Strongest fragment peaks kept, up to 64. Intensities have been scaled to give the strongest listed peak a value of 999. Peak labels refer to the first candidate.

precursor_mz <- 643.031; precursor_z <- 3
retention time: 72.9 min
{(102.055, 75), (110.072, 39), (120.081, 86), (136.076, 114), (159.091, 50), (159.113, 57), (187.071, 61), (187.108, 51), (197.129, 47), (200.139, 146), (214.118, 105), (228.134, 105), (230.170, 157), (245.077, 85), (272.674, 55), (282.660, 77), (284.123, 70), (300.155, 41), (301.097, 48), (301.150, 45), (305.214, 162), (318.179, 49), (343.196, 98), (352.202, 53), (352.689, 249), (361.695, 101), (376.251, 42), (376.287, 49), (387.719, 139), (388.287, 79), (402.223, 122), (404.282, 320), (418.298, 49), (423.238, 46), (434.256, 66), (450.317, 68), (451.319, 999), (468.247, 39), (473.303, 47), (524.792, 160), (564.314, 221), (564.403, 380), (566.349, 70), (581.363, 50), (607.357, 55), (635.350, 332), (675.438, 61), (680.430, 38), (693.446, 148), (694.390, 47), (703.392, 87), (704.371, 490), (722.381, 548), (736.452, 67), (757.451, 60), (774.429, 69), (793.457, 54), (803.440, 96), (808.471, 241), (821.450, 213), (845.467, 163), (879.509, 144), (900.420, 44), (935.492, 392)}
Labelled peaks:
102.055  imm E
159.113  int SV-CO
187.071  int AD
187.108  int SV
200.139  int NL-CO
214.118  int VN
228.134  int NL
245.077  int DE
300.155  int LAD
301.150  int SVN
305.214  whole tag
376.287  a1
404.282  b1
451.319  y1
564.314  b2
564.403  y2
607.357  a3
635.350  b3
675.438  y3-H2O
693.446  y3
694.390  a4
704.371  b4-H2O
722.381  b4
793.457  a5
803.440  b5-H2O
808.471  y4
821.450  b5
879.509  y5
935.492  b6
Proposed sequence: [TMTpro]-VC[Carbamidomethyl]ASVNLADELK[TMTpro] (confidence 0.99)
PTMs: a TMTpro tag on the N-terminus, carbamidomethylation on C2 and a TMTpro tag on K12 | Elemental formula: C71[13C]14H145N17[15N]4O26S | Theoretical neutral mass: 1926.0741 Da | Intensity explained: 67% | Neutral mass: 1926.071 Da | Stretches of unproven order: none

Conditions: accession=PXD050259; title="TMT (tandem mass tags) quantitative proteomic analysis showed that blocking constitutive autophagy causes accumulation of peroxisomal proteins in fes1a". Sample: Arabidopsis thaliana. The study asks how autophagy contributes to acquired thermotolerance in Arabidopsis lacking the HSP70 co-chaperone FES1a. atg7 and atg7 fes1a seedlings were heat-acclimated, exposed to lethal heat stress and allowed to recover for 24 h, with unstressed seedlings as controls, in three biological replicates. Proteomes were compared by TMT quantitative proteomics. Experimental condition: material: seedlings; medium: MS solid medium. Peptides were produced with trypsin as the protease. MS2 spectra: HCD, acquired on Q Exactive HF.